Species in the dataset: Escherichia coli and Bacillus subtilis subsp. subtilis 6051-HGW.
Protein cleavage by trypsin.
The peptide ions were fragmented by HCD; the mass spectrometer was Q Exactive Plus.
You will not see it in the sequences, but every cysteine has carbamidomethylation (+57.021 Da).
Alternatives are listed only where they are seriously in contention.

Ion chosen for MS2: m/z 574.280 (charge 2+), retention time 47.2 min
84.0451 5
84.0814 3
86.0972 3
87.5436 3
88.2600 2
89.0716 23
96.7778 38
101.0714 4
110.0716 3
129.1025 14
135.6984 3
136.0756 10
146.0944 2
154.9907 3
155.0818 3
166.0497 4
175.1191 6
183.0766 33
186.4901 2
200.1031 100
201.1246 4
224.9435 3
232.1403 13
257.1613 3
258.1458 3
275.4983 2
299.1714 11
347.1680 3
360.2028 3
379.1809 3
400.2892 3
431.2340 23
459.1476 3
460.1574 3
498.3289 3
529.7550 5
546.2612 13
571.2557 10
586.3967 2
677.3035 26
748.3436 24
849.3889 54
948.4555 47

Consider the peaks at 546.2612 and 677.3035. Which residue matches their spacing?
Difference 131.0423, in line with methionine (M) (residue mass 131.0405).

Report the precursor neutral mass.
First m/z − 1.00728, then × 2: 1146.545 Da.

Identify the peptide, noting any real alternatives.
AQVTAMDAGQR, probability 99%

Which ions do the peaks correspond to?
84.0451 -> Imm-Q-NH3, 101.0714 -> Imm-Q, 175.1191 -> y1+, 183.0766 -> b2-NH3+, 200.1031 -> b2+, 201.1246 -> int(VT), 299.1714 -> b3+, 360.2028 -> y3+, 431.2340 -> y4+, 529.7550 -> y10-H2O++, 546.2612 -> y5+, 677.3035 -> y6+, 748.3436 -> y7+, 849.3889 -> y8+, 948.4555 -> y9+

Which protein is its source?
Glutathione-binding protein GsiB (gsiB, Q8X6V9, Escherichia coli), residues 378 to 388.

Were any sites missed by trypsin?
There are none.

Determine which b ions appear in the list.
b2 and b3.